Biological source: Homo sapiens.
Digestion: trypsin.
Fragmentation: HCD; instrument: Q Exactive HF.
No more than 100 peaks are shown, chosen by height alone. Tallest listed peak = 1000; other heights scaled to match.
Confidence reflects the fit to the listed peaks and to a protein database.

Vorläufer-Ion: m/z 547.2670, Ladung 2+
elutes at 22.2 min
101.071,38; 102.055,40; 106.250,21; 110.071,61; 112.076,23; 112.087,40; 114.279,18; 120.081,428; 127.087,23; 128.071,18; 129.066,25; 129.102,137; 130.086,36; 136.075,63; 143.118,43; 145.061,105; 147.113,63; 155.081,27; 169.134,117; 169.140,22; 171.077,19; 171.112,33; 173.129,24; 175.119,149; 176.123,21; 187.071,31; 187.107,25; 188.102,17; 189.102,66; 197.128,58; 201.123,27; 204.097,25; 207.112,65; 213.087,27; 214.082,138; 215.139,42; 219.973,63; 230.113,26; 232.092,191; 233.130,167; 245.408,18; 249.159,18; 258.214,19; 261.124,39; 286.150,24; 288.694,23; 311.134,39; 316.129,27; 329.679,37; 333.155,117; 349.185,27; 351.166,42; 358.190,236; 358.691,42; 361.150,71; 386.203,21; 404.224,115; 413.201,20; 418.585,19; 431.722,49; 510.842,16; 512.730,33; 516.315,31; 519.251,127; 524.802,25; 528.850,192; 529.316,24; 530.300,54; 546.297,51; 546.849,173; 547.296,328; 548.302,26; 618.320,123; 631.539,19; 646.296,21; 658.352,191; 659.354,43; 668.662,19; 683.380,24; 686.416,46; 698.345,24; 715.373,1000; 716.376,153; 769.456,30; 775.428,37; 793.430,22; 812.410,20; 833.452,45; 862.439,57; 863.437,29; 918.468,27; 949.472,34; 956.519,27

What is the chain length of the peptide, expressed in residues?
10 residues in total.

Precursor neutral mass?
1092.519 Da, from (m/z − 1.00728) × 2.

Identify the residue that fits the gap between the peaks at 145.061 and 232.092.
The two peaks differ by 87.031; this matches serine (S), residue mass 87.032.

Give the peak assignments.
ion	m/z
immonium Q	101.071
immonium R-NH3	112.087
immonium F	120.081
b2	145.061
int(PV-CO)	169.134
y1	175.119
y1 13C	176.123
int(PV)	197.128
a3	204.097
b3-H2O	214.082
int(TQ)	230.113
b3	232.092
y2-NH3	286.150
y6-H2O²⁺	349.185
y6²⁺	358.190
y6²⁺ 13C	358.691
b4-H2O	361.150
y3	404.224
int(PVDT)	413.201
y7²⁺	431.722
y4	519.251
y5	618.320
y6-NH3	698.345
y6	715.373
y6 13C	716.376
y7	862.439
y7 13C	863.437
y8	949.472

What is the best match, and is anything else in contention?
{"SGSFPVDTQR": 0.99}

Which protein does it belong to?
Perforin-1 (PRF1, P14222), residues 56 to 65.

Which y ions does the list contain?
y1, y3, y4, y5, y6, y7 and y8.

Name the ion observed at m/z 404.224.
At m/z 404.224: y3, corresponding to the last 3 residues (TQR), charge 1+.